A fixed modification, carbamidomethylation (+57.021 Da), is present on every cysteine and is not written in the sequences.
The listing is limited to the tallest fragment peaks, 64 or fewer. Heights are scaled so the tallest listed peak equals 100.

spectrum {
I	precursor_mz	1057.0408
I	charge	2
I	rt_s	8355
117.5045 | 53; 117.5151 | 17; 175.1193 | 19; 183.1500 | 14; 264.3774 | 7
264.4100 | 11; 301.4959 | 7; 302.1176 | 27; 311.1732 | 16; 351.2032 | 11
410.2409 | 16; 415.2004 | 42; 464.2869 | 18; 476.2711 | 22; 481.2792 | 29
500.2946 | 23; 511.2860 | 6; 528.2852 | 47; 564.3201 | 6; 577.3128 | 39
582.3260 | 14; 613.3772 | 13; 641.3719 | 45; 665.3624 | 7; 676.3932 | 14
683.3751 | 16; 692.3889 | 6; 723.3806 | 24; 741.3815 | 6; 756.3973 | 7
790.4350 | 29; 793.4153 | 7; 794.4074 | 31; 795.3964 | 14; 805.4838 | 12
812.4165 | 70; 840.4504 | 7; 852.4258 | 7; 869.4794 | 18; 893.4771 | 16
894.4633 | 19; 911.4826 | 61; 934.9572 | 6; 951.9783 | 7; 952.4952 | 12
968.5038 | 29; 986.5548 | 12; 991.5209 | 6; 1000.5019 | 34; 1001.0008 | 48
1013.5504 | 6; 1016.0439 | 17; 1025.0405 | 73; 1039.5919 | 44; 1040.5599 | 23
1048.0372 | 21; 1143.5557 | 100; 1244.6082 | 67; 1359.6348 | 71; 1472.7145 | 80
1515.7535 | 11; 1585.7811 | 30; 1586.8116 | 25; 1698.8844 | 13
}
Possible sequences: {"IPGM(ox)LIIDTPGHESFSNLR": "99%"}
Molecular formula: C93H149N25O29S; Calculated mass: 2112.0674 Da; Order taken from the database: G3-M4, P10-H12, S14-L18
Fragment ions:
175.1193,y1
723.3806,y6
852.4258,y7
1143.5557,y10
1244.6082,y11
1359.6348,y12
1472.7145,y13
1585.7811,y14
793.4153,y14^2+
1698.8844,y15
951.9783,y17^2+
1000.5019,y18^2+
415.2004,b4
528.2852,b5
641.3719,b6
869.4794,b8
968.5038,y18-CH4SO^2+
351.2032,b4-CH4SO
464.2869,b5-CH4SO
805.4838,b8-CH4SO
183.1500,a2
500.2946,a5
613.3772,a6
1025.0405,prec-CH4SO^2+
1048.0372,prec-H2O^2+
302.1176,PGM(ox) internal
1001.0008,y18^2+ M+1

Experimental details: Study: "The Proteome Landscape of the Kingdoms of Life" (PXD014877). Recorded for this sample: organism: Gallus gallus; fraction: high-pH fraction 7. The peptides come from proteins digested with trypsin. MS instrument: Q Exactive | fragmentation: HCD.